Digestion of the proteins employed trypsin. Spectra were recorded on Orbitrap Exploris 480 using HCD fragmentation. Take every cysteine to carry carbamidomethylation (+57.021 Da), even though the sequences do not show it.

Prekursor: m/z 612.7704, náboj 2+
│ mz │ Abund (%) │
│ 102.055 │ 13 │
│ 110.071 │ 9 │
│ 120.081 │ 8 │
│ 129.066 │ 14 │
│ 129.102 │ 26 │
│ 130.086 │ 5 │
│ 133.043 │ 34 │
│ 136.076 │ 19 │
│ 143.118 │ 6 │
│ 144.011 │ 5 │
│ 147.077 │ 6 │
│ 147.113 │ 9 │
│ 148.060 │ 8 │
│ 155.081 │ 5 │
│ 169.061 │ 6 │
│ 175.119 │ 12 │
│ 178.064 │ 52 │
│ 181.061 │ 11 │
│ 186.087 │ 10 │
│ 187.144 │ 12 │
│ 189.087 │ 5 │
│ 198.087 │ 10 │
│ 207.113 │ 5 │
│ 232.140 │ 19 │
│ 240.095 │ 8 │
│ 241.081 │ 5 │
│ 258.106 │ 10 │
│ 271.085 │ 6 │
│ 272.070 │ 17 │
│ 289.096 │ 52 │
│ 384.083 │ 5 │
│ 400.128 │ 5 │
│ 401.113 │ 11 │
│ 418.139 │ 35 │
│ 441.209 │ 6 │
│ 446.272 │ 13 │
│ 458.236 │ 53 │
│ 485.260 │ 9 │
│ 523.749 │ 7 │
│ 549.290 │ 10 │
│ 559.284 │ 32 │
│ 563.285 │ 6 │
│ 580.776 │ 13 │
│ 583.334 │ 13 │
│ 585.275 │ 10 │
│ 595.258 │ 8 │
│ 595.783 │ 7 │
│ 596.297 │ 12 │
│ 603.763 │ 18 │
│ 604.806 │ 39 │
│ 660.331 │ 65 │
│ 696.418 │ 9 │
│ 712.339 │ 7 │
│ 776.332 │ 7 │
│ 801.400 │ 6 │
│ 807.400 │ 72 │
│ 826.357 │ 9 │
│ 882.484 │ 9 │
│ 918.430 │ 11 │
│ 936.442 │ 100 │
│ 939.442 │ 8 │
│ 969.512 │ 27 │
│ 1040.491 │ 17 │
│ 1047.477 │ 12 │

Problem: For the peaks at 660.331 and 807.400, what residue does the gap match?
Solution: Here the gap is 147.069, a match for phenylalanine (F) with its residue mass of 147.068.

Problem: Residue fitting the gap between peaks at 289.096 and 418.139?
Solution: For a gap of 129.043, the match is glutamate (E), with residue mass 129.043.

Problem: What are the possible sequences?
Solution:
* CQEFTTPEGR (prob. 0.99)

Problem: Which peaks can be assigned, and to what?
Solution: 175.119 = y1 | 232.140 = y2 | 458.236 = y4 | 559.284 = y5 | 660.331 = y6 | 807.400 = y7 | 936.442 = y8 | 289.096 = b2 | 418.139 = b3 | 441.209 = y4-NH3 | 918.430 = y8-H2O | 1047.477 = y9-NH3 | 523.749 = y9-H2O^2 | 271.085 = b2-H2O | 272.070 = b2-NH3 | 400.128 = b3-H2O | 401.113 = b3-NH3 | 133.043 = a1 | 603.763 = p-H2O^2 | 102.055 = Imm-E | 120.081 = Imm-F

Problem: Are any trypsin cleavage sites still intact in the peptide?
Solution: Missed cleavages: none.

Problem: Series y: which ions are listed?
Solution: y1, y2, y4, y5, y6, y7 and y8.

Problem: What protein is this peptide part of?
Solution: ATP-dependent 6-phosphofructokinase (pfkA, A0A139KNW8, Bacteroides intestinalis), residues 76 to 85.